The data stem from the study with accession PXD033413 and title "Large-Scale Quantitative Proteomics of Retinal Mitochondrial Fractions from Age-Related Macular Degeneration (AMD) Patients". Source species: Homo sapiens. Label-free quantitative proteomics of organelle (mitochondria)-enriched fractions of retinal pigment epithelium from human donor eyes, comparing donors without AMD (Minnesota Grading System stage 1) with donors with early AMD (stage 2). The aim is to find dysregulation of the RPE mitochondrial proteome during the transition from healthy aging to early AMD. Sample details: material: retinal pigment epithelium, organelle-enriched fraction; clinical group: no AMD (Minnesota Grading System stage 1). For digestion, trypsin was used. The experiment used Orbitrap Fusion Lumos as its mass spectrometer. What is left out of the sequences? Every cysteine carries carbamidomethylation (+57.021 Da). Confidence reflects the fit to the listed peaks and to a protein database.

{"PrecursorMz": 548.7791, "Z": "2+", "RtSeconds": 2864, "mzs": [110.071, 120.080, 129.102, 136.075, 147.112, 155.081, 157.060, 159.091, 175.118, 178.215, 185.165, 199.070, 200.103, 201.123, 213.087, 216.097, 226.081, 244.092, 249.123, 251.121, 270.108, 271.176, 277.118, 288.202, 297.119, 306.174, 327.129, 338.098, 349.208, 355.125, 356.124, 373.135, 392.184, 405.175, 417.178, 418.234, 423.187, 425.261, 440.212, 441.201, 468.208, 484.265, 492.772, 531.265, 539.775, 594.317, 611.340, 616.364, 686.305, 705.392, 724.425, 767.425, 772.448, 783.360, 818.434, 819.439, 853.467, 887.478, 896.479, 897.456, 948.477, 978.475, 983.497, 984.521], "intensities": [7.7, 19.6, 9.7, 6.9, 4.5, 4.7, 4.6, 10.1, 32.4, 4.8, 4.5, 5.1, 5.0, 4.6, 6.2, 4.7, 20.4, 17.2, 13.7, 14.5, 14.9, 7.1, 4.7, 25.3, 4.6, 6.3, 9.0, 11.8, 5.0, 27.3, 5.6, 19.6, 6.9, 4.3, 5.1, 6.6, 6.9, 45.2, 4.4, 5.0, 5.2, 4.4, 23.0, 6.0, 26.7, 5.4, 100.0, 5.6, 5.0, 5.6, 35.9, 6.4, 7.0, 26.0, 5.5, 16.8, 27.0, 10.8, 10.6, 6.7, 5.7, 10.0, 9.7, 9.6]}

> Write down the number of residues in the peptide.
The peptide has 8 residues.

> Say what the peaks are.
{"110.071": "H immonium", "159.091": "W immonium", "175.118": "y1", "216.097": "a2", "226.081": "b2-18", "244.092": "b2", "271.176": "y2-17", "288.202": "y2", "306.174": "y4^2", "355.125": "b3-18", "373.135": "b3", "418.234": "y6-18^2", "425.261": "y3", "468.208": "b4-18", "539.775": "parent-18^2", "594.317": "y4-17", "611.340": "y4", "724.425": "y5", "853.467": "y6"}

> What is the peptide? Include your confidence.
  ENEIWHLR, confident, 99%